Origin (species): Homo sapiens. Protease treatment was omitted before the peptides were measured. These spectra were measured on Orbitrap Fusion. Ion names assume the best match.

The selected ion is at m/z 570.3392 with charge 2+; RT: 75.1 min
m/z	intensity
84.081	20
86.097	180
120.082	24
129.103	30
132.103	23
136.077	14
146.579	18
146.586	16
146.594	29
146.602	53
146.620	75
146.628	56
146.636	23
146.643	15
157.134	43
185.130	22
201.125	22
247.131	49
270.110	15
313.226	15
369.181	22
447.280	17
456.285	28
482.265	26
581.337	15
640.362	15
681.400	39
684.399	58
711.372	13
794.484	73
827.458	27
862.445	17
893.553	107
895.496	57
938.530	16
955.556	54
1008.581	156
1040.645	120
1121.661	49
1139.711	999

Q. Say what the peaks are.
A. {"y1 +I": 132.10, "y2 +D": 247.13, "y8": 827.46, "b3 +KIA": 313.23, "b7": 681.40, "b8 +I": 794.48, "b9 +V": 893.55, "b9(2+)": 447.28, "b10 +D": 1008.58, "int(PGD)": 270.11, "int(PGDV)": 369.18, "int(PGDVI)": 482.27, "int(PGDVIV)": 581.34, "immonium K-NH3": 84.08, "immonium L/I": 86.10}

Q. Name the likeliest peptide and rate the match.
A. KIAPGDVIVDI [confident, 99%]
Apparently also in the isolation window: ALEEKIPNIL (2+, m/z 570.34): b2 185.13, y4 456.29, b6 684.40, b8 895.50, y8 955.56